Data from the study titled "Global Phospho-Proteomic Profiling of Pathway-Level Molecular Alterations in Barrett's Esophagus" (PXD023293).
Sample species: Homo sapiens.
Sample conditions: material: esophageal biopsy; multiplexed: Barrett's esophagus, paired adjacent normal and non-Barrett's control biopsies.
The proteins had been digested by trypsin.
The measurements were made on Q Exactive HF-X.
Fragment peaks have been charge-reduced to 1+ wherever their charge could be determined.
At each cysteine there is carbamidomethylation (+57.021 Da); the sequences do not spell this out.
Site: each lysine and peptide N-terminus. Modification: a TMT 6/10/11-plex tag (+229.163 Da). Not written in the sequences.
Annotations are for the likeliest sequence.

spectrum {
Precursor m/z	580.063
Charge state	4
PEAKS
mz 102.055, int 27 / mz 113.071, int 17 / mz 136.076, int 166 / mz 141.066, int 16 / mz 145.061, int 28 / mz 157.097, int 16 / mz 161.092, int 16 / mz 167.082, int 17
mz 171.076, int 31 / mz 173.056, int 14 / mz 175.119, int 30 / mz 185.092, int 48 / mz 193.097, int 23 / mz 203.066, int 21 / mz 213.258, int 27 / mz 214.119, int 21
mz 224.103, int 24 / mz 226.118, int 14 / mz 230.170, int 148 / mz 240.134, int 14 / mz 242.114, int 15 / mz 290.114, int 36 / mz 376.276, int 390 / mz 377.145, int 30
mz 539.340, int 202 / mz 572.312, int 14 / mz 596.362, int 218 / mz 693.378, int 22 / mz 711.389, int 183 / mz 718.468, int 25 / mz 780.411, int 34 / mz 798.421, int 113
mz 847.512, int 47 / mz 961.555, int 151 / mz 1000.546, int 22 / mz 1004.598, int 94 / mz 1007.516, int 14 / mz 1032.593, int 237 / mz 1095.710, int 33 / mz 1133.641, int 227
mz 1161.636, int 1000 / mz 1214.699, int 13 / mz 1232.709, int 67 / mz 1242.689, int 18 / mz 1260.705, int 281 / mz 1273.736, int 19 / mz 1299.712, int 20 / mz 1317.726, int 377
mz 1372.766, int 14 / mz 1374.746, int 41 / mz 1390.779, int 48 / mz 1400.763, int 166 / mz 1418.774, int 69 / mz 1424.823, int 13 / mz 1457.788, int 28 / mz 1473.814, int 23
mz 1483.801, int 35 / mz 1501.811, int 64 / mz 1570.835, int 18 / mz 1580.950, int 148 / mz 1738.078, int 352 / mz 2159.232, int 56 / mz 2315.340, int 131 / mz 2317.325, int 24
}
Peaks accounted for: 376.276: y1 +K; 539.340: y2 +Y; 596.362: y3 +G; 711.389: y4 +N(+0.98); 798.421: y5 +S; 718.468: b2 +MK; 847.512: b3 +E; 961.555: b4 +N; 1032.593: b5 +A; 1161.636: b6 +E; 1260.705: b7 +V; 1317.726: b8 +G; 1418.774: b9 +T; 693.378: y4-H2O; 780.411: y5-H2O; 572.312: b6-H2O(2+); 1242.689: b7-H2O; 1299.712: b8-H2O; 1400.763: b9-H2O; 1501.811: b10-H2O; 1004.598: a5; 1133.641: a6; 1232.709: a7; 1390.779: a9; 145.061: internal N(+0.98)G-CO; 157.097: internal VG; 173.056: internal N(+0.98)G; 203.066: internal SN(+0.98); 102.055: imm E; 136.076: imm Y; 230.170: cleaved tag
Best match: MKENAEVGTTSN(+0.98)GYK
Conf.: secure
Molecular formula: C91[13C]12H168N21[15N]3O33S
Monoisotopic mass: 2316.2240 Da
Bond coverage: 13 of 14
Source protein: Desmocollin-2 (DSC2, Q02487)
Taxon: Homo sapiens
Measured neutral mass: 2316.223 Da
Residues the ladder does not order: M1-K2